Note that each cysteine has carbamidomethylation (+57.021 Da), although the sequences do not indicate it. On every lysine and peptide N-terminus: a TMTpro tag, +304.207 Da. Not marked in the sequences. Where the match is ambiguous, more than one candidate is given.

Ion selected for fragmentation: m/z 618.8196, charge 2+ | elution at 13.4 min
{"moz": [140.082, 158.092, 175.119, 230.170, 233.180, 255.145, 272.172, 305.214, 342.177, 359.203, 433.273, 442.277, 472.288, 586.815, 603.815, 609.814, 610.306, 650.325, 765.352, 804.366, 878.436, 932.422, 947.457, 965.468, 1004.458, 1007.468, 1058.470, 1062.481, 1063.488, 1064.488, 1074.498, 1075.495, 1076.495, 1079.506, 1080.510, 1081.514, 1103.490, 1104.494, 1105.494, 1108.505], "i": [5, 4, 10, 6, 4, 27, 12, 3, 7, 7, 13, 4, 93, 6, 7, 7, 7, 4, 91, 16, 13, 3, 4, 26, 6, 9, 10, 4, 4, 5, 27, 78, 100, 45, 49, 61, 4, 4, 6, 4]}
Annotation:
| m/z | ion |
|---|---|
| 175.119 | y1 +R |
| 272.172 | y2 +P |
| 359.203 | y3 +S |
| 472.288 | y4 +I |
| 804.366 | y7 +GCD |
| 433.273 | b1 +Q |
| 650.325 | b3 +GC |
| 765.352 | b4 +D |
| 878.436 | b5 +I |
| 965.468 | b6 +S |
| 158.092 | y1-17 |
| 255.145 | y2-17 |
| 342.177 | y3-17 |
| 947.457 | b6-18 |
| 609.814 | prec-18(2+) |
| 610.306 | prec-17(2+) |
| 305.214 | tag ion |
Likeliest peptide: QGCDISPR
Confidence: confident, 99%
Chemical formula: C44[13C]7H86N14[15N]2O17S; Precursor error: -0.5 ppm; Matched intensity: 43%; Backbone bonds with an ion: 6 of 7; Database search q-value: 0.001; Measured neutral mass: 1235.625 Da; Order taken from the database: G2-C3

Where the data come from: Sample: Mus musculus. Experimental condition: extract: streptavidin-enriched biotinylated proteins; fraction: fraction 3. Enzyme used for proteolysis: trypsin. Ions fragmented via HCD.